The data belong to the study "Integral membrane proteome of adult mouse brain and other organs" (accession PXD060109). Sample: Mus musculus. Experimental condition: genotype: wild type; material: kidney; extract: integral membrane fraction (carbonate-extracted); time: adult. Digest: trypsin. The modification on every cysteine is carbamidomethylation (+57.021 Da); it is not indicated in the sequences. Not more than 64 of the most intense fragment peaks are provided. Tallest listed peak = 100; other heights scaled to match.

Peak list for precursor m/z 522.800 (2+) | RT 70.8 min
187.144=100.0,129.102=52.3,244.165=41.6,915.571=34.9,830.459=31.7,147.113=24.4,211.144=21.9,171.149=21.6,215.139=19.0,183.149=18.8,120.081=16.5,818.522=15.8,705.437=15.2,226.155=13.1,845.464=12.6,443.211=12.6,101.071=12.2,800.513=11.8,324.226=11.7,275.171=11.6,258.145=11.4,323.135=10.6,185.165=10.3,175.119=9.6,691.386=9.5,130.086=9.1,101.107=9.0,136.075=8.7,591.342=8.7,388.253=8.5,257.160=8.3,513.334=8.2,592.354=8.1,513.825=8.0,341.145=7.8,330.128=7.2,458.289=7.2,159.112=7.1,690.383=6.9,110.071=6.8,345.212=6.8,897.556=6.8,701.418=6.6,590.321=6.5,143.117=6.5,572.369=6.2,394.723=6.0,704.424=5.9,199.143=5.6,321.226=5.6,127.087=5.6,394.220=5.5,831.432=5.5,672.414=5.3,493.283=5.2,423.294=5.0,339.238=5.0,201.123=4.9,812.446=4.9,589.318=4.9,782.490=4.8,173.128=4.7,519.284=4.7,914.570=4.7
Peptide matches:
1. TIEEALIQK | 0.99
Mods: none | Formula: C46H81N11O16 | Monoisotopic mass: 1043.5863 Da | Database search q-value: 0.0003 | Neutral mass: 1043.585 Da | Order not fixed by the main ion series: T1-I2, A5-L6
Annotated peaks: imm Q at 101.071, imm K at 101.107, y1-H2O+ at 129.102, y1-NH3+ at 130.086, y1+ at 147.113, a2+ at 187.144, b2+ at 215.139, y2-H2O+ at 257.160, y2-NH3+ at 258.145, y2+ at 275.171, int EEA at 330.128, y3+ at 388.253, int IEEA at 443.211, y5+ at 572.369, y6+ at 701.418, y7-H2O+ at 812.446, y7+ at 830.459